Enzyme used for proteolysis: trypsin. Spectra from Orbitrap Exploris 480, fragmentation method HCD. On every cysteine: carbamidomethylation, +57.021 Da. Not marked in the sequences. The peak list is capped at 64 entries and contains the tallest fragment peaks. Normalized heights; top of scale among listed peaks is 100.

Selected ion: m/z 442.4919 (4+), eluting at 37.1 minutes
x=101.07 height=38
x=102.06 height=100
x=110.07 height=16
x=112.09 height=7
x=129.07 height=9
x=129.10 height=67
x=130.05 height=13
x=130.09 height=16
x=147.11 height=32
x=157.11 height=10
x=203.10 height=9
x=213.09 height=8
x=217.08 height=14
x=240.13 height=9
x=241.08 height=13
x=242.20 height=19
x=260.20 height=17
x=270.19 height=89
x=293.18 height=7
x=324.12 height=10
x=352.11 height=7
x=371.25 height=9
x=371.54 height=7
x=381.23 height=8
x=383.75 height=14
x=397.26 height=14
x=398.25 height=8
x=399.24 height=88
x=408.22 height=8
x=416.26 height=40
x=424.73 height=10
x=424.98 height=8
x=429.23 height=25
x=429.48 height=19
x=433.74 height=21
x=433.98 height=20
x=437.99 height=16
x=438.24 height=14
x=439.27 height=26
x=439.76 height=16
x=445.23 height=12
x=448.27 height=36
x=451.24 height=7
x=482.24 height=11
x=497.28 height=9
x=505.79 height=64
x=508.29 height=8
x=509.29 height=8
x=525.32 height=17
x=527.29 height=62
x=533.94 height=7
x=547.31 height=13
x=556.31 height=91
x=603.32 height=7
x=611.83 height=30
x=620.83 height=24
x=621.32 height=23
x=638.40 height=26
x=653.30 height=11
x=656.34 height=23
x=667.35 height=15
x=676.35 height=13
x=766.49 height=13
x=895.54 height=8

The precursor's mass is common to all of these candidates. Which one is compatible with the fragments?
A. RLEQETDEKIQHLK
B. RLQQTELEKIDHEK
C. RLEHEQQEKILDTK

A, namely RLEQETDEKIQHLK.

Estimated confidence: almost certain, 99%
Matched peaks: 102.06 (E immonium), 556.31 (y9^2+), 270.19 (b2), 399.24 (b3), 129.10 (y1-H2O), 505.79 (y8^2+), 527.29 (b4), 101.07 (Q immonium), 448.27 (y7^2+), 147.11 (y1), 611.83 (y10-H2O^2+), 439.27 (y7-H2O^2+), 638.40 (y5), 620.83 (y10^2+), 656.34 (b5), 242.20 (a2), 260.20 (y2), 525.32 (y4), 130.09 (y1-NH3), 110.07 (H immonium), 437.99 (prec-H2O^4+), 383.75 (y6^2+), 397.26 (y3), 438.24 (prec-H2O^4+ isotope), 217.08 (internal TD), 547.31 (y9-H2O^2+), 676.35 (y11-NH3^2+), 766.49 (y6), 497.28 (y8-NH3^2+), 381.23 (b3-H2O), 895.54 (y7), 508.29 (y4-NH3), 112.09 (R-NH3 immonium)